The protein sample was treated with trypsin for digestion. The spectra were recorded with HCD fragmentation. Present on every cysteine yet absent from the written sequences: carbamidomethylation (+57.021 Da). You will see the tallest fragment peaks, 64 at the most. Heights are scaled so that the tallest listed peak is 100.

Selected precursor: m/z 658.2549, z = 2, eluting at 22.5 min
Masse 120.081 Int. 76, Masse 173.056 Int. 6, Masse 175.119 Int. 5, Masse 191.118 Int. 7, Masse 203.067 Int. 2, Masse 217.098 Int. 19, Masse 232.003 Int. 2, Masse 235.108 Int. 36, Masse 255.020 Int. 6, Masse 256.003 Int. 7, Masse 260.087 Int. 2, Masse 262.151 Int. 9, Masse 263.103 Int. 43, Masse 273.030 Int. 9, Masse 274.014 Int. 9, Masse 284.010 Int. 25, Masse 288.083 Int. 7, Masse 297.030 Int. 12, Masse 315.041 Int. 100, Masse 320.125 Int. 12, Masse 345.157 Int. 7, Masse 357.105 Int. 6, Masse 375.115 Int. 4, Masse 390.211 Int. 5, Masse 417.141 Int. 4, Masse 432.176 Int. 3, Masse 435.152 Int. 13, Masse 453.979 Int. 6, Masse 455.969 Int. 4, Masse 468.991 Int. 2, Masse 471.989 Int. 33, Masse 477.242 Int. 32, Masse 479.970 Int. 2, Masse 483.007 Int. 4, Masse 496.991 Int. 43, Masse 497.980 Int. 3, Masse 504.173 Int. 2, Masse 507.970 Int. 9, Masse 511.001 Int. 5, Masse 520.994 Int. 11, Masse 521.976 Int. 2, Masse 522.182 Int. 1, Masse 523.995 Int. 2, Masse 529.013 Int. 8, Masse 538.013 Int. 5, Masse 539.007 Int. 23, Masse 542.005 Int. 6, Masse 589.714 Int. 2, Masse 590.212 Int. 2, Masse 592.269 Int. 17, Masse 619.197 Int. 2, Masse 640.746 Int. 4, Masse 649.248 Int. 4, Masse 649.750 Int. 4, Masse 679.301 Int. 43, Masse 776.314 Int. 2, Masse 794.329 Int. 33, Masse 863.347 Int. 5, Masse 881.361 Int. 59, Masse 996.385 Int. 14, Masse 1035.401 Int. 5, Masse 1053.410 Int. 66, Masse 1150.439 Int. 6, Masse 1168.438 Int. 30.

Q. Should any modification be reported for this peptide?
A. None.

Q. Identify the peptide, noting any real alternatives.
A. {"FDGDSDSDSQSR": "very strong"}

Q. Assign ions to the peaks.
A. 175.119 (y(1)), 262.151 (y(2)), 390.211 (y(3)), 477.242 (y(4)), 592.269 (y(5)), 679.301 (y(6)), 794.329 (y(7)), 881.361 (y(8)), 996.385 (y(9)), 1053.410 (y(10)), 1168.438 (y(11)), 263.103 (b(2)), 320.125 (b(3)), 435.152 (b(4)), 522.182 (b(5)), 776.314 (y(7)-H2O), 863.347 (y(8)-H2O), 432.176 (y(8)-H2O++), 1035.401 (y(10)-H2O), 417.141 (b(4)-H2O), 504.173 (b(5)-H2O), 619.197 (b(6)-H2O), 235.108 (a(2)), 649.248 (p-H2O++), 173.056 (int(DG)), 203.067 (int(DS)), 260.087 (int(GDS)), 288.083 (int(DGD)), 375.115 (int(DGDS)), 120.081 (immonium F), 649.750 (p-H2O++ isotope)

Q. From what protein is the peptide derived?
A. Gastrin/cholecystokinin type B receptor (CCKBR, P32239), residues 251 to 262.

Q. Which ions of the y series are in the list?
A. y1, y2, y3, y4, y5, y6, y7, y8, y9, y10 and y11.

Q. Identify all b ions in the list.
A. b2, b3, b4 and b5.

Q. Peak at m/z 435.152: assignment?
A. m/z 435.152, ion b(4), the first 4 residues (FDGD), charge 1+.